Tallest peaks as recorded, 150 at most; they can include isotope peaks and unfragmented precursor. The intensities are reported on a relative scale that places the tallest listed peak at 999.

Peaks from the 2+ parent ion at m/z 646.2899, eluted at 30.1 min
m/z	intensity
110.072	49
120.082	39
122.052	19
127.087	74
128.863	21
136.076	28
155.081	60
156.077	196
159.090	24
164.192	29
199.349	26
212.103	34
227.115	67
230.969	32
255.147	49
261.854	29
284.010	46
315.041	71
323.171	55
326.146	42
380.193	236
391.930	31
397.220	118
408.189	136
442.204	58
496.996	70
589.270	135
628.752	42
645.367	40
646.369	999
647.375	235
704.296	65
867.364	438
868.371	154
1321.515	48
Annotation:
mz,ion
110.072,H immonium
120.082,F immonium
127.087,a2
136.076,Y immonium
155.081,b2
156.077,y1
212.103,internal-PN
227.115,y2
326.146,b4
408.189,b5-NH3
442.204,y4
589.270,y5
704.296,y6
867.364,y7
868.371,y7 13C
Sequence: GPNGVYDFSQAH (confident)
Modifications: none | Chemical formula: C57H78N16O19 | Calculated mass: 1290.5629 Da | Precursor error: +1.8 ppm | Backbone bonds with an ion: 8 of 11 | Protein match: Melanoma-associated antigen D1 (MAGED1, Q9Y5V3) | Organism: Homo sapiens | Observed mass: 1290.565 Da

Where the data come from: Origin (species): Homo sapiens. Fragmented using HCD.